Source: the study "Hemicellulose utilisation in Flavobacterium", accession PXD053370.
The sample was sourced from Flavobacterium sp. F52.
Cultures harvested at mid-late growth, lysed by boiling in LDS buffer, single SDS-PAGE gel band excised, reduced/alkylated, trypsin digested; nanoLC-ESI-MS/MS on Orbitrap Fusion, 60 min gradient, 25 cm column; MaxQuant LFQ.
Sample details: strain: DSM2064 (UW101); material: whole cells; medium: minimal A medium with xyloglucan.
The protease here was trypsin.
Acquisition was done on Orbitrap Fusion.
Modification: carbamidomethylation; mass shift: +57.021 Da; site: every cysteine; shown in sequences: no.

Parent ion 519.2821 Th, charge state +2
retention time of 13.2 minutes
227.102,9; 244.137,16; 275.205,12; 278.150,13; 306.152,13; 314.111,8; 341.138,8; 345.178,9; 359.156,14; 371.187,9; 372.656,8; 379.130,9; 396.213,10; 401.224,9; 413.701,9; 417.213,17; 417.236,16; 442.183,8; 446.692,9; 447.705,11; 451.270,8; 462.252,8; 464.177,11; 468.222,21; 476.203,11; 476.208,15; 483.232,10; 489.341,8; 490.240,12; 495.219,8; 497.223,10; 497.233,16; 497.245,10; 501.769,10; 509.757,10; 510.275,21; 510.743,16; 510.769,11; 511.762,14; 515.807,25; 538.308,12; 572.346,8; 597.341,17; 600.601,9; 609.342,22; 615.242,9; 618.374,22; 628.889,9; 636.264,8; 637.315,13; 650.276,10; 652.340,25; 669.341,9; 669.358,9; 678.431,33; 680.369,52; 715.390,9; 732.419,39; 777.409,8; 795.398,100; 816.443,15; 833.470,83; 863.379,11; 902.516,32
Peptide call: GFTNETIKK
Conf.: high, 99%
Mods: none
Formula: C46H76N12O15
Calculated monoisotopic mass: 1036.5553 Da
Share of listed intensity explained: 25%
Backbone bonds with an ion: 6 of 8
Measured neutral mass: 1036.550 Da
Order not fixed by the main ion series: G1-F2
Explained peaks:
227.102,9 ?; 244.137,16 ?; 275.205,12 y2; 278.150,13 a3; 306.152,13 ?; 314.111,8 ?; 341.138,8 ?; 345.178,9 ?; 359.156,14 ?; 371.187,9 ?; 372.656,8 ?; 379.130,9 ?; 396.213,10 ?; 401.224,9 ?; 413.701,9 ?; 417.213,17 ?; 417.236,16 y7(2+); 442.183,8 ?; 446.692,9 ?; 447.705,11 ?; 451.270,8 ?; 462.252,8 ?; 464.177,11 ?; 468.222,21 ?; 476.203,11 ?; 476.208,15 ?; 483.232,10 ?; 489.341,8 y4; 490.240,12 ?; 495.219,8 ?; 497.223,10 ?; 497.233,16 ?; 497.245,10 ?; 501.769,10 ?; 509.757,10 ?; 510.275,21 p-H2O(2+); 510.743,16 ?; 510.769,11 p-NH3(2+); 511.762,14 ?; 515.807,25 ?; 538.308,12 ?; 572.346,8 ?; 597.341,17 ?; 600.601,9 ?; 609.342,22 ?; 615.242,9 ?; 618.374,22 y5; 628.889,9 ?; 636.264,8 ?; 637.315,13 ?; 650.276,10 b6; 652.340,25 ?; 669.341,9 ?; 669.358,9 ?; 678.431,33 ?; 680.369,52 ?; 715.390,9 y6-NH3; 732.419,39 y6; 777.409,8 ?; 795.398,100 ?; 816.443,15 y7-NH3; 833.470,83 y7; 863.379,11 ?; 902.516,32 ?